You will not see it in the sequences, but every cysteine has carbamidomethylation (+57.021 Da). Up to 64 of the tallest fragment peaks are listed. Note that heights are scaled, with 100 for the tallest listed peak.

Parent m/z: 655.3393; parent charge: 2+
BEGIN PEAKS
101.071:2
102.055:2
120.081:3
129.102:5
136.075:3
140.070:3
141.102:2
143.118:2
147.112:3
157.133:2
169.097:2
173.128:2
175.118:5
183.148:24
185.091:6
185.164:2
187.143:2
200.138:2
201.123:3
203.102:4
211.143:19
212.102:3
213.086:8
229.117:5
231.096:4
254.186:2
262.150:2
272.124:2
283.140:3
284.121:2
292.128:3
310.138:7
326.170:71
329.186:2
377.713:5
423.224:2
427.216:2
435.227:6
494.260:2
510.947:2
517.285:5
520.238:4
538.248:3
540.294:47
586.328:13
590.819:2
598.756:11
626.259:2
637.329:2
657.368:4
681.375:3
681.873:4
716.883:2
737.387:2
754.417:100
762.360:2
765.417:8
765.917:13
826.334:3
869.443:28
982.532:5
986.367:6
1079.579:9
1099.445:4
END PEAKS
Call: ETPLDPAPNLSR
Probability: 99%
PTMs: none; Precursor mass error: -2.5 ppm; Explained intensity: 78%; Precursor neutral mass: 1308.664 Da
Assignments:
102.055: a1
141.102: int PA-CO
169.097: int PA
173.128: int LS-CO
175.118: y1
183.148: int PL-CO
201.123: int LS
203.102: a2
211.143: int PL
212.102: int PN
213.086: b2-H2O
229.117: int LD
231.096: b2
262.150: y2
283.140: int APN
284.121: int DPA
310.138: b3-H2O
326.170: int PLD
329.186: y6++
377.713: y7++
423.224: b4-H2O
427.216: int TPLD
435.227: y8++
494.260: int PLDPA
538.248: b5-H2O
540.294: y10++
586.328: y5
590.819: y11++
657.368: y6
737.387: y7-NH3
754.417: y7
869.443: y8
982.532: y9
1079.579: y10

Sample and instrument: Sample details: organism: Synechococcus; treatment: cyanophage infection. Peptides were produced with trypsin as the protease. Fragmentation: HCD; instrument: Q Exactive.